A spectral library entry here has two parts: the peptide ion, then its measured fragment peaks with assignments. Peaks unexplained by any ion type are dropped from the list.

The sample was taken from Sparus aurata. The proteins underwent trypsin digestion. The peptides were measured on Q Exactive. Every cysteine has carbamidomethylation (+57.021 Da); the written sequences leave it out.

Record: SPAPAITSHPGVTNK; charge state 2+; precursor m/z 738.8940
(129.103,15) "y(1)-H2O"
(130.087,14) "y(1)-NH3"
(141.102,32) "internal PA-CO"
(147.113,25) "y(1)"
(157.097,71) "a(2)"
(169.097,59) "internal PA"
(185.092,92) "b(2)"
(238.119,24) "b(3)-H2O"
(240.134,14) "internal APA"
(256.130,53) "b(3)"
(261.157,12) "y(2)"
(282.182,21) "internal PAI"
(362.204,21) "y(3)"
(424.219,13) "b(5)"
(527.288,15) "y(10) 2+"
(598.315,13) "y(6)-NH3"
(607.320,16) "internal PAITSH"
(611.334,71) "y(12) 2+"
(615.347,100) "y(6)"
(839.435,29) "y(8)"
(940.485,52) "y(9)"
(941.486,53) "b(10)-H2O"
(1053.569,23) "y(10)"
(1124.604,19) "y(11)"
(1221.653,29) "y(12)"
Estimated confidence: 0.99